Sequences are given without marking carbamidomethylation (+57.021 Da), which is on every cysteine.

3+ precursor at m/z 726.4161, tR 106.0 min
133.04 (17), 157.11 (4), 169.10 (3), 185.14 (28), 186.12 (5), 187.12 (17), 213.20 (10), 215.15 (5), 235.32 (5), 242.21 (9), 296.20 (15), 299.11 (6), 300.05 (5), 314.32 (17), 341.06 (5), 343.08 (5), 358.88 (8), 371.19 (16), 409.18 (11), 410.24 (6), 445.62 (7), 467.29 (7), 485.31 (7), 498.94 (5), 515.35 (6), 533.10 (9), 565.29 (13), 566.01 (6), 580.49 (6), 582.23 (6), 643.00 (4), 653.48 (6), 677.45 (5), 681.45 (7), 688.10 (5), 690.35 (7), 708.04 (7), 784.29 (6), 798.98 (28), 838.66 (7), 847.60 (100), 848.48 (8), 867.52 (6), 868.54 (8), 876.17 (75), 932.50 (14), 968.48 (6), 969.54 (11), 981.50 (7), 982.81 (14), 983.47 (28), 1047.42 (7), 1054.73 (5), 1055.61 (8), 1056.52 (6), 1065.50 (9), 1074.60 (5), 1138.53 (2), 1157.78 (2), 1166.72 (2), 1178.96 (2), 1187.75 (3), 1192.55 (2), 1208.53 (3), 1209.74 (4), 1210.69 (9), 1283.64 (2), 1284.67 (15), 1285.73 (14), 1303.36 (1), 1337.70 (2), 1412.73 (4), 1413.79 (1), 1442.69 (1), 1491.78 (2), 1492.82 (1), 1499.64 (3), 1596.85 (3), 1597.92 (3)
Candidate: VITLGPPSQPIGPIRFDEIK, probability 0.99
Chemical formula: C101H165N25O28 | Precursor mass error: +0.4 ppm | Share of listed intensity explained: 55% | Source protein: Titin isoform X1 (ttn.2, A0AC58GHF7) | Position in protein: 26349-26368 | Species: Danio rerio | Residues whose order the peaks leave open: V1-I2, P7-S8, G12-K20
Assigned peaks:
185.14 → a2
213.20 → b2
242.21 → y2-H2O
296.20 → b3-H2O
314.32 → b3
371.19 → y3-H2O
409.18 → b4-H2O
533.10 → y14+++
643.00 → y11++
798.98 → y14++
847.60 → y15++
876.17 → y16++
932.50 → y17++
983.47 → y18++
1074.60 → y9
1187.75 → y10
1284.67 → y11
1285.73 → y11 13C
1412.73 → y12
1413.79 → y12 13C
1596.85 → y14
1597.92 → y14 13C

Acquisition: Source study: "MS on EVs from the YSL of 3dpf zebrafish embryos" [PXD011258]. Organism(s): Danio rerio. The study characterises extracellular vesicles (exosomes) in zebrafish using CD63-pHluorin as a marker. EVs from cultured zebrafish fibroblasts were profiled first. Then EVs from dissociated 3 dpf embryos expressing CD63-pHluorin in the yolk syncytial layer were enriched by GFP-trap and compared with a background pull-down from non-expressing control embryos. Experimental condition: material: extracellular vesicles. Cleavage enzyme: trypsin. Which instrument and fragmentation? LTQ Orbitrap and HCD. The fragment scans are low resolution (about ±0.5 m/z).